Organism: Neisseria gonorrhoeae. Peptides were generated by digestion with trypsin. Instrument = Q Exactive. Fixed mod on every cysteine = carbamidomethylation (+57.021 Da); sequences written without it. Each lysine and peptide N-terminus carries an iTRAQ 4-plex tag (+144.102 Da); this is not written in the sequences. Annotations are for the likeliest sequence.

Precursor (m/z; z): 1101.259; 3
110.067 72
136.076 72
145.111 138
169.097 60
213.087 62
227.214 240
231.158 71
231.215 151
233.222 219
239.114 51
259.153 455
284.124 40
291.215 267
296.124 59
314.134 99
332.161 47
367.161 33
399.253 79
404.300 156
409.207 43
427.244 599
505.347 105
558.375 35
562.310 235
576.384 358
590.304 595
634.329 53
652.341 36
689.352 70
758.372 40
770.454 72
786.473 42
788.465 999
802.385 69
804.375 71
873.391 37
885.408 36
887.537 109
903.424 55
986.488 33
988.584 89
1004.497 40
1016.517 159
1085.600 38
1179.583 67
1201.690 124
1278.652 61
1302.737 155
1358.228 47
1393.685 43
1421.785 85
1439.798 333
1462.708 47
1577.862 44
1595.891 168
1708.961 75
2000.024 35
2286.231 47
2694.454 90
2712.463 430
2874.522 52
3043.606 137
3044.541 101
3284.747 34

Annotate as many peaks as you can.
[(291.215, "y1+"), (404.300, "y2+"), (505.347, "y3+"), (576.384, "y4+"), (788.465, "y6+"), (887.537, "y7+"), (988.584, "y8+"), (1201.690, "y10+"), (1302.737, "y11+"), (1439.798, "y12+"), (1595.891, "y14+"), (1708.961, "y15+"), (2286.231, "y20+"), (2712.463, "y24+"), (3043.606, "y27+"), (259.153, "b1+"), (427.244, "b3+"), (590.304, "b4+"), (802.385, "b6+"), (1016.517, "b8+"), (1179.583, "b9+"), (1278.652, "b10+"), (1393.685, "b11+"), (2000.024, "b17+"), (558.375, "y4-H2O+"), (770.454, "y6-H2O+"), (1085.600, "y9-NH3+"), (1421.785, "y12-H2O+"), (2694.454, "y24-H2O+"), (1462.708, "b12-H2O+"), (231.158, "a1+"), (562.310, "a4+"), (169.097, "internal PA"), (213.087, "internal PD"), (239.114, "internal HT"), (284.124, "internal PDA"), (296.124, "internal PDT-H2O"), (314.134, "internal PDT"), (332.161, "internal PAY"), (689.352, "internal PDTLYV"), (136.076, "immonium Y"), (145.111, "whole tag")]

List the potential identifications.
1. NPAYPDTLYVDSLIGVHTVNTVPDATLK (almost certain, 99%)

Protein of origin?
Transaldolase (tal, Q5F6E9), residues 264 to 291.

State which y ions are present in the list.
y1, y2, y3, y4, y6, y7, y8, y10, y11, y12, y14, y15, y20, y24 and y27.